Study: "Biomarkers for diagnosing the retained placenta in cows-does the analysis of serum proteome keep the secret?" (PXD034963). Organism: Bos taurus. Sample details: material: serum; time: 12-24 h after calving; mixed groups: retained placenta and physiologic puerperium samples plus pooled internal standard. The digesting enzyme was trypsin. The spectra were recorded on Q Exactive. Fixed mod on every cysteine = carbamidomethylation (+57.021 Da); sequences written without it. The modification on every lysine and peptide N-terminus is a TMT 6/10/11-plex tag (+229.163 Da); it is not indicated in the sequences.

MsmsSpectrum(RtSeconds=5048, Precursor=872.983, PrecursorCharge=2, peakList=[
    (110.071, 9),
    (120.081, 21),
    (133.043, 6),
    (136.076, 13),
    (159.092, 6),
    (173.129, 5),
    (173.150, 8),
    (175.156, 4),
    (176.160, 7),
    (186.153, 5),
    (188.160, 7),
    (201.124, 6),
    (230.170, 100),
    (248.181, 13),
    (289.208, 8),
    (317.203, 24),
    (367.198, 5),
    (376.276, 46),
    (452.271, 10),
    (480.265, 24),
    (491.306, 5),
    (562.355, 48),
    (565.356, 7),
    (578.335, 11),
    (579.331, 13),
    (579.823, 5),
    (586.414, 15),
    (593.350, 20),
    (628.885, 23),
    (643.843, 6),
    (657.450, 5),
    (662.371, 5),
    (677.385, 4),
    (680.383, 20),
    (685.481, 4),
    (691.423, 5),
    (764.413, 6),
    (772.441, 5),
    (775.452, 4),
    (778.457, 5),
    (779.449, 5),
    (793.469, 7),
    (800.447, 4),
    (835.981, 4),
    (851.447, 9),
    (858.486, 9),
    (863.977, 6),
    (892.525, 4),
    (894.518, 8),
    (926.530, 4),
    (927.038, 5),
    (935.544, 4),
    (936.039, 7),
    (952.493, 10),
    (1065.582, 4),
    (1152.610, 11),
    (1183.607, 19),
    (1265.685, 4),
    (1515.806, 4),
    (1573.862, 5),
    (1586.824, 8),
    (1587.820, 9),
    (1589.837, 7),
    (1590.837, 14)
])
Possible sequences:
1. SYLSLTSSDWK: 99%
Mods: only the fixed ones
Molecular formula: C74[13C]8H127N15[15N]2O24
Precursor neutral mass: 1743.951 Da
Fragment annotation: y1 = 376.28, y2 = 562.36, y3 = 677.39, y4 = 764.41, y5 = 851.45, y6 = 952.49, y7 = 1065.58, y8 = 1152.61, y9 = 1265.69, b1 = 317.20, b2 = 480.27, b3 = 593.35, b4 = 680.38, b5 = 793.47, b6 = 894.52, b9 = 1183.61, b4-H2O = 662.37, b5-H2O = 775.45, a1 = 289.21, a2 = 452.27, a3 = 565.36, precursor-H2O++ = 863.98, int LS-CO = 173.13, int LS = 201.12, imm(Y) = 136.08, imm(W) = 159.09, intact tag = 230.17